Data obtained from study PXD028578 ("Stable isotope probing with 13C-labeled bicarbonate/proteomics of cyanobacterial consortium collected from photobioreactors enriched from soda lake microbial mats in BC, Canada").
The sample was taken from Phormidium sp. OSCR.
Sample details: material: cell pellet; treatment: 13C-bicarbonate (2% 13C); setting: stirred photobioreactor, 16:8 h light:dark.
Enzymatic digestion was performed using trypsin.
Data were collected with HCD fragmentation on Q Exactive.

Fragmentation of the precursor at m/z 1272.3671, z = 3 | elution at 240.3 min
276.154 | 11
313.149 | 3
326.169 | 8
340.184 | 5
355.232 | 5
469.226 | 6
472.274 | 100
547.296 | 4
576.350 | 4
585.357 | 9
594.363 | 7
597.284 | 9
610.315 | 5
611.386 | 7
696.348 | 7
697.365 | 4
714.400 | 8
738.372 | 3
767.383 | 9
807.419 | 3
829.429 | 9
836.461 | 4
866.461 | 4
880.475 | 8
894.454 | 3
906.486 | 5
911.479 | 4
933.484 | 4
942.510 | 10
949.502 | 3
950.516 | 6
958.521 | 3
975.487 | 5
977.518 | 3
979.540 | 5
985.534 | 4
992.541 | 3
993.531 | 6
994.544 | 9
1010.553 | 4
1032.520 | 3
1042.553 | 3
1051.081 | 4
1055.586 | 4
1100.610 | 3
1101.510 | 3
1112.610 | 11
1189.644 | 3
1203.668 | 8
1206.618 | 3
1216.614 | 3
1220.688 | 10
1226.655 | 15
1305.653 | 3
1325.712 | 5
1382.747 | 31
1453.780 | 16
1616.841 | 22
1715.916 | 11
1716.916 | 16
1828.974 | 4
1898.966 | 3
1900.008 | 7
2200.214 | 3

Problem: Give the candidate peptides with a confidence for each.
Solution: QLLKQPQSSPLPLEEQVAIVYAGVNGLLDEIPVEK
Estimated confidence: high

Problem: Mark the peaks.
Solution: 472.274 -> y_4; 1382.747 -> y_13; 1616.841 -> y_15; 1453.780 -> y_14; 1716.916 -> y_16 13C; 1226.655 -> y_11; 1715.916 -> y_16; 276.154 -> y_2; 1112.610 -> y_10; 1220.688 -> b_11; 942.510 -> y_8; 597.284 -> internal-PLEEQ; 829.429 -> y_7; 585.357 -> y_5; 326.169 -> internal-PVE; 1203.668 -> b_11-NH3; 714.400 -> y_6; 611.386 -> b_5; 594.363 -> b_5-NH3; 696.348 -> internal-PLEEQV; 1900.008 -> y_18; 993.531 -> b_9-NH3; 950.516 -> y_18++; 469.226 -> internal-PLEE; 1325.712 -> y_12; 355.232 -> b_3; 610.315 -> internal-PQSSPL; 340.184 -> internal-PLE; 906.486 -> b_8-NH3; 1828.974 -> y_17; 1010.553 -> b_9; 1055.586 -> y_9; 697.365 -> y_6-NH3; 985.534 -> b_18-NH3++; 992.541 -> b_9-H2O; 313.149 -> internal-PQS; 958.521 -> b_17++; 949.502 -> b_17-H2O++

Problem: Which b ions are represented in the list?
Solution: b3, b5, b9, b11 and b17.

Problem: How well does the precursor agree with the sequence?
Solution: Since the calculated m/z is 1272.3662, the error works out to +0.7 ppm.